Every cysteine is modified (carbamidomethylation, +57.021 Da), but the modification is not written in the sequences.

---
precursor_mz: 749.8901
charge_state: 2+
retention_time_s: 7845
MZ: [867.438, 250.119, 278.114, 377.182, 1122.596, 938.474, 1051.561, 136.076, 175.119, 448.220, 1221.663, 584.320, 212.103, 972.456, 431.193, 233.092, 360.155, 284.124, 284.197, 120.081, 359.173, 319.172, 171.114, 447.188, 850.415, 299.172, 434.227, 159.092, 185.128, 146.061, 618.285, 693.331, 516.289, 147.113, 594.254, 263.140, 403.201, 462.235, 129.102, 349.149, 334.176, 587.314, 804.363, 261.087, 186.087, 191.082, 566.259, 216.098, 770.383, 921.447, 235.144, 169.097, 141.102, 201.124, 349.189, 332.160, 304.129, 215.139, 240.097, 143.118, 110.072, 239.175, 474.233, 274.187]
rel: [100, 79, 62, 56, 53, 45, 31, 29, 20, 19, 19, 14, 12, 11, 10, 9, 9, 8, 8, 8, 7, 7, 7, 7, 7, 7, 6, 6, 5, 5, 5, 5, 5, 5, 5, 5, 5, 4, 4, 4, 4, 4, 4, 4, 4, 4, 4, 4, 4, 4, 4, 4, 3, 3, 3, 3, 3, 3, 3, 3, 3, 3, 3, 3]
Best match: NYVALAPGEYFVR 0.99
PTMs: none
Cleavages seen: 9 of 12
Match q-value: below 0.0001
From protein: Nicotinic receptor-associated protein 4 (nra-4, H2KYE0)
Fragment annotation: 175.12 [y1], 274.19 [y2], 584.32 [y4], 770.38 [y6], 867.44 [y7], 434.23 [y7++], 938.47 [y8], 1051.56 [y9], 1122.60 [y10], 1221.66 [y11], 278.11 [b2], 377.18 [b3], 448.22 [b4], 850.42 [y7-NH3], 921.45 [y8-NH3], 261.09 [b2-NH3], 359.17 [b3-H2O], 360.16 [b3-NH3], 431.19 [b4-NH3], 250.12 [a2], 349.19 [a3], 141.10 [int AP-CO], 143.12 [int VA-CO], 169.10 [int AP], 171.11 [int VA], 185.13 [int AL], 235.14 [int YV-CO], 263.14 [int YV], 284.12 [int PGE], 284.20 [int VAL], 334.18 [int YVA], 447.19 [int PGEY], 594.25 [int PGEYF], 120.08 [imm F], 136.08 [imm Y]

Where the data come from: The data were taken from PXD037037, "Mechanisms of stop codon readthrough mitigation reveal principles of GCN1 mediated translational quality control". Organisms in this study: Caenorhabditis elegans and Homo sapiens. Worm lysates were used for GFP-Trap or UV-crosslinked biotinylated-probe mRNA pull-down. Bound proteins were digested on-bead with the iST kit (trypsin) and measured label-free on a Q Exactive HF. Digest: trypsin. MS instrument: Q Exactive HF | fragmentation: HCD.